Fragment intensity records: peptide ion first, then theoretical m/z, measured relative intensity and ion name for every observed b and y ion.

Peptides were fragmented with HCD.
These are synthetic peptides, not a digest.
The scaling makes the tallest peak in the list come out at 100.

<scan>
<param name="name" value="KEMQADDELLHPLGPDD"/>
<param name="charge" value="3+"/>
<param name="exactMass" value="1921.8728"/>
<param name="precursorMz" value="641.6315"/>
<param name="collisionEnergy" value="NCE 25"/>
<mzs>134.045 249.072 346.124 389.185 403.146 409.671 432.217 474.192 488.759 516.230 517.244 530.734 588.281 613.283 655.806 703.308 704.332 750.342 760.874 789.385 818.335 837.911 863.426 895.425 947.378 976.510 1060.462 1173.546 1310.604</mzs>
<intensities>43 3 20 2 19 1 1 4 2 1 5 3 5 15 27 6 5 8 43 100 8 1 14 91 22 4 7 6 4</intensities>
<ion>"y1" "y2" "y3" "b3" "y4" "b7++" "y8++" "b8++" "y9++" "y5" "b4" "b9++" "b5" "y6" "b11++" "b6" "b12++" "y7" "b13++" "b14++" "b7" "b15++" "y8" "b16++" "b8" "y9" "b9" "b10" "b11"</ion>
</scan>

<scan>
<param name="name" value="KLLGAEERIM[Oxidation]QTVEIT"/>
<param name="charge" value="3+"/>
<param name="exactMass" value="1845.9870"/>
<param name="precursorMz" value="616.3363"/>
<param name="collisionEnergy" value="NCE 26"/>
<mzs>120.066 233.150 579.321 643.350 693.874 743.408 807.930 864.472</mzs>
<intensities>22 9 1 3 11 19 100 23</intensities>
<ion>"y1" "y2" "b10++" "b11++" "b12++" "b13++" "b14++" "b15++"</ion>
</scan>

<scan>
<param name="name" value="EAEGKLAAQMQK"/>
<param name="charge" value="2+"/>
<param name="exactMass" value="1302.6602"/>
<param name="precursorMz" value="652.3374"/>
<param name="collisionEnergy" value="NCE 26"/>
<mzs>147.113 201.087 275.171 330.130 387.151 406.212 449.735 487.776 515.246 534.270 552.298 579.285 587.816 605.308 628.330 676.345 699.367 770.404 789.429 898.463 917.524 974.545 1029.503 1103.588 1157.562</mzs>
<intensities>26 17 23 18 5 24 2 42 24 17 54 5 50 45 33 83 25 13 100 19 14 46 19 16 18</intensities>
<ion>"y1" "b2" "y2" "b3" "b4" "y3" "b9++" "y9++" "b5" "y4" "y10++" "b11++" "y11++" "y5" "b6" "y6" "b7" "b8" "y7" "b9" "y8" "y9" "b10" "y10" "b11"</ion>
</scan>

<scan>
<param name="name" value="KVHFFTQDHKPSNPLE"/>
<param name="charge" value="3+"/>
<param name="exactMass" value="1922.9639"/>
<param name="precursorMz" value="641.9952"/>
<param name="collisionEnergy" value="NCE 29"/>
<mzs>148.060 228.171 261.145 358.197 365.230 472.240 502.253 512.298 570.783 633.310 634.830 656.325 659.366 683.357 726.873 780.378 783.894 832.421 848.908 888.963 898.442 1003.500 1140.558</mzs>
<intensities>27 8 11 35 15 3 8 10 8 5 25 8 5 66 8 6 100 4 17 12 18 11 4</intensities>
<ion>"y1" "b2" "y2" "y3" "b3" "y4" "b8++" "b4" "b9++" "y11++" "b10++" "y6" "b5" "b11++" "b12++" "y13++" "b13++" "b14++" "y14++" "b15++" "y15++" "b8" "b9"</ion>
</scan>